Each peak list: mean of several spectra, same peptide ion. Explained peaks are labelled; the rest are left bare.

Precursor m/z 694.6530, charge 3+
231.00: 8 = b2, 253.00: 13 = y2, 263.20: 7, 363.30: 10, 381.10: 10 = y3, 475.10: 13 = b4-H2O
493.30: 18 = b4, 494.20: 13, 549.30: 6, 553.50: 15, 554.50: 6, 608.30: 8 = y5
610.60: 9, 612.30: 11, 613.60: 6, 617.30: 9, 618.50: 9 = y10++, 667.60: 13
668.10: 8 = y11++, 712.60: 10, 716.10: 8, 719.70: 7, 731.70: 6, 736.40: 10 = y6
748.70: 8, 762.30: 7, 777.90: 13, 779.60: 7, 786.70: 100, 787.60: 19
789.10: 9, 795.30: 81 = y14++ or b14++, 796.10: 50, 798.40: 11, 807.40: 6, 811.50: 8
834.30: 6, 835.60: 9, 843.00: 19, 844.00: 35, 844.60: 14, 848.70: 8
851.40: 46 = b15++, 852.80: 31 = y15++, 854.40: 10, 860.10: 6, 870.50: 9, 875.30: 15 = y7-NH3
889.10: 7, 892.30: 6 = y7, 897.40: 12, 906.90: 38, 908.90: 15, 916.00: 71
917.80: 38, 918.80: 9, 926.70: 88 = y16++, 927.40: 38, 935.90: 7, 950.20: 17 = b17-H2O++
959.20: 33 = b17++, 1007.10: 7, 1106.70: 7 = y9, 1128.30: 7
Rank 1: DDFDPASVETLRQNLQSM(ox)
Conf.: 0.99
Elemental formula: C86H136N24O34S
Share of listed intensity explained: 36%
Backbone bonds with an ion: 12 of 17

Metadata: This one is from Schizosaccharomyces pombe. Fragmentation = CID. Expect fragment mass errors of up to 0.5 m/z.